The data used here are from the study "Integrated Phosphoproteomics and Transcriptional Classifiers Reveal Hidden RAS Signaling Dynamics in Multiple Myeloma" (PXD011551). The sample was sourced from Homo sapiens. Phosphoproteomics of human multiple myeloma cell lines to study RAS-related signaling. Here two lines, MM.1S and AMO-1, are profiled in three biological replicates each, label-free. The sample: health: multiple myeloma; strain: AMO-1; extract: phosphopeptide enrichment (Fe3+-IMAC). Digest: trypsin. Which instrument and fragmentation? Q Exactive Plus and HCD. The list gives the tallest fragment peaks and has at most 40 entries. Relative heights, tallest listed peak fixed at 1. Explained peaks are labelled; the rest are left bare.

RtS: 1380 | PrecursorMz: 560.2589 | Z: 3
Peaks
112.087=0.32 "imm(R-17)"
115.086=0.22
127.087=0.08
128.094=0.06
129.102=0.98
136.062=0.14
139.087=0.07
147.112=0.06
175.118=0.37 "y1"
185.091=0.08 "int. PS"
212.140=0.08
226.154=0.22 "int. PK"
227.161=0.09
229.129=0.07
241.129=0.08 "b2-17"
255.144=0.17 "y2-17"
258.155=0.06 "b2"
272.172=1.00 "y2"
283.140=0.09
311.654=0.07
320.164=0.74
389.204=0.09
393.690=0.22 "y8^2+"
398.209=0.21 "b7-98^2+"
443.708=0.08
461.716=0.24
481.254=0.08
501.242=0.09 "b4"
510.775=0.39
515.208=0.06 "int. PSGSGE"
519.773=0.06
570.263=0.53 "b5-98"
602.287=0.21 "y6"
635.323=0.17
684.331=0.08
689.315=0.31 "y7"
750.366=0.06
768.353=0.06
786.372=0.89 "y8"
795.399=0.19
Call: TRQDS(+79.97)PKPSGSGEPR
Probability: 99%
Elemental formula: C64H108N23O28P | Mass error: +4.6 ppm | Cleavages seen: 7 of 14 | Protein match: Transcription factor HIVEP3 (HIVEP3, Q5T1R4) | Protein positions: 2378-2392 | Observed mass: 1677.755 Da | Order not shown by the fragments: T1-R2, Q3-D4, S5-K7, G10-E13